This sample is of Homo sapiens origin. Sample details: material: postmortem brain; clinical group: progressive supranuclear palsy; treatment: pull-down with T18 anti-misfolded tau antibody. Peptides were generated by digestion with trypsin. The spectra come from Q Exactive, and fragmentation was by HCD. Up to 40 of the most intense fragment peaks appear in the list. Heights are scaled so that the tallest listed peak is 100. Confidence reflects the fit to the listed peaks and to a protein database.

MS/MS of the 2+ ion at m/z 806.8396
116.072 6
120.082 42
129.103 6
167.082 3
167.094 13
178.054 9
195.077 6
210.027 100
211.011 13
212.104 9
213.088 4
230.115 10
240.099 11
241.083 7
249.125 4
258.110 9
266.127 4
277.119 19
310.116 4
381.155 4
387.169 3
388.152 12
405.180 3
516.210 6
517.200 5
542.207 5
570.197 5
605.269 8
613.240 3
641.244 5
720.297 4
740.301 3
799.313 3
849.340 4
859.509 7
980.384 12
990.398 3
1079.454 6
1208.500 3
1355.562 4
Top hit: QEFEVMEDHAGTYG - 99%
Modifications: none | Molecular formula: C69H97N17O26S | Explained intensity: 41% | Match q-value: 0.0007 | Source protein: Microtubule-associated protein tau (MAPT, P10636) | Precursor neutral mass: 1611.665 Da | Residues whose order the peaks leave open: Q1-E2, H9-G14
Peak annotations:
ion	m/z
F immonium	120.082
y9	980.384
b3-17	388.152
b2-18	240.099
a2	230.115
b2	258.110
y6	605.269
b2-17	241.083
y10	1079.454
b4-18	516.210
b4-17	517.200
y12	1355.562
y8	849.340
y7	720.297
internal DHAG	381.155
internal HAG	266.127
b3	405.180
y11	1208.500
b3-18	387.169
b8-18	990.398